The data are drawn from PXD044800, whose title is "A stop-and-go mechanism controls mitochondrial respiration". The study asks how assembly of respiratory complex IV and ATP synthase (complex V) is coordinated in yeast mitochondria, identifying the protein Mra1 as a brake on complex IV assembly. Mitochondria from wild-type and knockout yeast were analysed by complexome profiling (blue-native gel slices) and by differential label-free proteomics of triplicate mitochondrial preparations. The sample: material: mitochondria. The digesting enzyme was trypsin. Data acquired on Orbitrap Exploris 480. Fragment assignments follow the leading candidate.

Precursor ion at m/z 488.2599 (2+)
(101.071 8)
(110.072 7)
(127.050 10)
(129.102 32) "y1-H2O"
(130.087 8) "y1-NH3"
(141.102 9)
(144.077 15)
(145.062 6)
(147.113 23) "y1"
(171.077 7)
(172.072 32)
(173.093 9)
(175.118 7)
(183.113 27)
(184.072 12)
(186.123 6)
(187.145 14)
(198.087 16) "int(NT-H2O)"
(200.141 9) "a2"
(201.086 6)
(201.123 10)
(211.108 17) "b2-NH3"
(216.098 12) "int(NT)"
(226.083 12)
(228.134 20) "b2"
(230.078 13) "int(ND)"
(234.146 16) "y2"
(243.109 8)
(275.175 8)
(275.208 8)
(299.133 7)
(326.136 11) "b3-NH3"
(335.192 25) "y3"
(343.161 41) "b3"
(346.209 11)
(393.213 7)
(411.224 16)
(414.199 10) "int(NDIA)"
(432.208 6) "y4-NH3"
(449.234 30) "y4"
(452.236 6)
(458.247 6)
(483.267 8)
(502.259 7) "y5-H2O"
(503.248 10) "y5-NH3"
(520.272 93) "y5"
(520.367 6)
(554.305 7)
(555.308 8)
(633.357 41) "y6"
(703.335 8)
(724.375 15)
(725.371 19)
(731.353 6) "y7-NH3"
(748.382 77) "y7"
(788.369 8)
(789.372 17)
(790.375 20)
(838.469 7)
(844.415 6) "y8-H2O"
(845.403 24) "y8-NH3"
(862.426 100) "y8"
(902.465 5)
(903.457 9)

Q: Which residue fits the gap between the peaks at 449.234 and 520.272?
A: The difference is 71.038, which corresponds to alanine (A), residue mass 71.037.

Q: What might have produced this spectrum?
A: INDIANTSK (0.99)